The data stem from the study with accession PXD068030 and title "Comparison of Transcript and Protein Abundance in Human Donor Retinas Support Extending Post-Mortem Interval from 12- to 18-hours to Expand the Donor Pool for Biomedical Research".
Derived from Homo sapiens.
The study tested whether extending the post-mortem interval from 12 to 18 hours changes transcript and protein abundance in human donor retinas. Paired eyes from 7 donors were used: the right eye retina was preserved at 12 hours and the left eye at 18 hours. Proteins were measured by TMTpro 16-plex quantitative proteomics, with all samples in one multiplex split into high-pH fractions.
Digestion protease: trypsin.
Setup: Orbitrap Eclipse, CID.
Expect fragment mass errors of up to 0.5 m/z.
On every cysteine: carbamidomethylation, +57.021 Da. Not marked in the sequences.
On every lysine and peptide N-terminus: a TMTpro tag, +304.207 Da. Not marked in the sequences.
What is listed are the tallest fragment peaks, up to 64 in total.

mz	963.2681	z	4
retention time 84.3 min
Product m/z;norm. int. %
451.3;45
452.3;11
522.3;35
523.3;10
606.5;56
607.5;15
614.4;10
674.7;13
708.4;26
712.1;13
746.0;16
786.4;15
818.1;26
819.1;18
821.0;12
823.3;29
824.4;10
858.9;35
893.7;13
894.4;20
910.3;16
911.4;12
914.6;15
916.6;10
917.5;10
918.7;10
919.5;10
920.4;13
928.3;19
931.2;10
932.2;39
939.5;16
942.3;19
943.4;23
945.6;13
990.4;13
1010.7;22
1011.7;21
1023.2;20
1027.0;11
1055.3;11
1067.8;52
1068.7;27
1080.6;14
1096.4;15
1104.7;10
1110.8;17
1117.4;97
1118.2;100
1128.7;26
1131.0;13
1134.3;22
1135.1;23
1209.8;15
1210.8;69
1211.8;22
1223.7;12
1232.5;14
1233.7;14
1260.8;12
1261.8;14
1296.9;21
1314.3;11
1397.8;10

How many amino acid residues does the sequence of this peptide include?
Length: 27 residues.

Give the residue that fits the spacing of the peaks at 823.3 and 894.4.
Between the peaks lies a gap of 71.1, matching alanine (A), for which the residue mass is 71.0.

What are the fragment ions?
451.3 y1+ | 522.3 y2+ | 708.4 y4+ | 823.3 y5+ | 894.4 y6+ | 858.9 y13++ | 606.5 b5++ | 818.1 b9++ | 918.7 b11++ | 1067.8 b14++ | 1117.4 b15++ | 1260.8 b17++ | 452.3 y1+ M+1 | 523.3 y2+ M+1 | 824.4 y5+ M+1

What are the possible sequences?
1. TMELKPLNVSNNALVWTASDYADGEAK: 0.99

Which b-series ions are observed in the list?
b5, b9, b11, b14, b15 and b17.

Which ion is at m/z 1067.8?
The m/z 1067.8 peak is b14++, meaning the first 14 residues (TMELKPLNVSNNAL), charge 2+.

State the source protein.
E3 SUMO-protein ligase RanBP2 (RANBP2, P49792), residues 2990 to 3016.

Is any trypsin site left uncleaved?
No missed cleavages.